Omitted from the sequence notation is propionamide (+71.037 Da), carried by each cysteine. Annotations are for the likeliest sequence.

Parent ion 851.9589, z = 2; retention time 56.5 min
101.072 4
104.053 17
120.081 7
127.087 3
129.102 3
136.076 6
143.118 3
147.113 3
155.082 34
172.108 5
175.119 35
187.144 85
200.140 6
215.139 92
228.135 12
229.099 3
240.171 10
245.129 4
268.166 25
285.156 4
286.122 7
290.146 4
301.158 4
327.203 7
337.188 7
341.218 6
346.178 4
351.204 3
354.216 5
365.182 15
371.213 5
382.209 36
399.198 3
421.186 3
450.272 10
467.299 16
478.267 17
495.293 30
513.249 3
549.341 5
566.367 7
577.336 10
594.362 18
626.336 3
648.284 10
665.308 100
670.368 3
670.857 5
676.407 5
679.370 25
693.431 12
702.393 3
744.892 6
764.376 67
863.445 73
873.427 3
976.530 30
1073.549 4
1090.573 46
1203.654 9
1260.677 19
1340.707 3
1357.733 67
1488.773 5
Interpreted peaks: 104.053 is imm. M; 120.081 is imm. F; 127.087 is PG-CO internal; 155.082 is PG internal; 175.119 is y1; 187.144 is a2; 200.140 is LN-CO internal; 215.139 is b2; 228.135 is LN internal; 229.099 is MP internal; 245.129 is PF internal; 268.166 is PGL internal; 285.156 is GLN internal; 286.122 is MPG internal; 290.146 is y2; 327.203 is NLV internal; 341.218 is LNL internal; 346.178 is b3; 382.209 is PGLN internal; 421.186 is y3; 495.293 is PGLNL internal; 594.362 is PGLNLV internal; 648.284 is y5-NH3; 665.308 is y5; 670.368 is y12-H2O++; 670.857 is y12-NH3++; 679.370 is y12++; 744.892 is y13++; 764.376 is y6; 863.445 is y7; 976.530 is y8; 1073.549 is y9-NH3; 1090.573 is y9; 1203.654 is y10; 1260.677 is y11; 1340.707 is y12-NH3; 1357.733 is y12; 1488.773 is y13
Assignment: TLMPGLNLVVPFMDR
Est. probability: 65%
Competing matches: TLMPGLNIVVPFMDR - 35%
The sequence fits with Ile and with Leu.
Measured neutral mass: 1701.903 Da

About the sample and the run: The enzyme used for digestion was trypsin. The mass spectrometer was Q Exactive.